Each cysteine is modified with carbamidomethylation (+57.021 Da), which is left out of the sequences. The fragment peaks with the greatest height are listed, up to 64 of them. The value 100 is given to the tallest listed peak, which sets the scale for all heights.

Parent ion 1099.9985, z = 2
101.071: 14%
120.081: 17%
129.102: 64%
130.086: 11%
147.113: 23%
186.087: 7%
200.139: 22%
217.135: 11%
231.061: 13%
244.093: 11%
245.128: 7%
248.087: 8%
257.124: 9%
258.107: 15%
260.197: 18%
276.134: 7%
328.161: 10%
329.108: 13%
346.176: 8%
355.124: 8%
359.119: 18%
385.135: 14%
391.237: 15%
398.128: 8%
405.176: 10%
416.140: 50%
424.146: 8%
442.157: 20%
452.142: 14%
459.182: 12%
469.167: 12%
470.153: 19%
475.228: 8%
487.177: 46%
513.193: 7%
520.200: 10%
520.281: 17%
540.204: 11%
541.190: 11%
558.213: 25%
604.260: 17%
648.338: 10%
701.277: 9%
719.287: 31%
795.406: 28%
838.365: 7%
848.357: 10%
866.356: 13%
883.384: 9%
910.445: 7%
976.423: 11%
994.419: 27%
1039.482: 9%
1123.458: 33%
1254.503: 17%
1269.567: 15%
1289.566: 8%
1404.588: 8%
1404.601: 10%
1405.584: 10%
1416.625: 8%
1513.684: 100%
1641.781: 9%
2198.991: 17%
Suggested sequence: DDQGAAKPFTEEDFQEMIK [high]
Elemental formula: C95H143N23O35S
Mass error: -0.6 ppm
Bond coverage: 16 of 18
Order taken from the database: T10-E11
Fragment assignments:
1513.684 → y12
129.102 → y1-H2O
416.140 → b4
487.177 → b5
719.287 → internal PFTEED
795.406 → y6
558.213 → b6
147.113 → y1
200.139 → internal AK
470.153 → b5-NH3
260.197 → y2
359.119 → b3
120.081 → immonium F
520.281 → y4
2198.991 → parent
604.260 → internal PFTEE
391.237 → y3
1269.567 → y10
258.107 → internal QE
101.071 → immonium Q
231.061 → b2
459.182 → a5
469.167 → b5-H2O
217.135 → internal PF-CO
244.093 → internal DQ
130.086 → y1-NH3
541.190 → b6-NH3
540.204 → b6-H2O
328.161 → internal QGAA
520.200 → internal EDFQ
648.338 → y5
1405.584 → b13 isotope
405.176 → internal FQE
1039.482 → y8
1641.781 → y13
257.124 → internal QGA
1416.625 → y11
1404.588 → b13
1289.566 → b12
346.176 → internal PFT
398.128 → b4-H2O
276.134 → internal FQ
245.128 → internal PF
186.087 → internal QG

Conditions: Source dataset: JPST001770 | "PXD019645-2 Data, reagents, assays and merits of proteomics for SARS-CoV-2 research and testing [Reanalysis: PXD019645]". The peptides come from proteins digested with trypsin. The data come from Orbitrap Fusion Lumos.